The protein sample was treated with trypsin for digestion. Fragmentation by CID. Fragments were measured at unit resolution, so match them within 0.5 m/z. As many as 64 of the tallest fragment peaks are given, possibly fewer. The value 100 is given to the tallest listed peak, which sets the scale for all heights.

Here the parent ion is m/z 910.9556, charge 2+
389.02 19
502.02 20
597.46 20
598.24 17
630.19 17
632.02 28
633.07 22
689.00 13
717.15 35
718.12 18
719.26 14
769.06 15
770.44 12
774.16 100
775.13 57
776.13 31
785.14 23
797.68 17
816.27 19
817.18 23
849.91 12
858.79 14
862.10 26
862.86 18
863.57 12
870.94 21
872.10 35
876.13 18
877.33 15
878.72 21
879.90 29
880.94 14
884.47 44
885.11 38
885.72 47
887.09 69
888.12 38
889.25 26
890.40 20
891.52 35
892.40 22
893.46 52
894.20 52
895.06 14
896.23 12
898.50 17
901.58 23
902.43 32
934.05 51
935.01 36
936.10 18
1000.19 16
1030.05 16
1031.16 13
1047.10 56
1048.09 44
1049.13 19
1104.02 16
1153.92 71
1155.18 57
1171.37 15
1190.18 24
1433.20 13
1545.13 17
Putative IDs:
* [Acetyl]-M[Oxidation]EETTGNLLGSQLLEK	0.99
Mods: acetylation on the N-terminus and oxidation on M1
Chemical formula: C76H129N19O30S
Calculated monoisotopic mass: 1819.8873 Da
Precursor error: +5.1 ppm
Order taken from the database: E2-T5, G6-N7, L14-K16
Interpreted peaks: 389.02 y3, 502.02 y4, 630.19 y5, 632.02 b5-H2O, 689.00 b6-H2O, 717.15 y6, 718.12 y6 M+1, 774.16 y7, 775.13 y7 M+1, 816.27 y15²⁺, 887.09 y8, 888.12 y8 M+1, 901.58 precursor-H2O²⁺, 934.05 b8, 935.01 b8 M+1, 1000.19 y9, 1030.05 b9-NH3, 1031.16 b9-NH3 M+1, 1047.10 b9, 1048.09 b9 M+1, 1104.02 b10, 1171.37 y11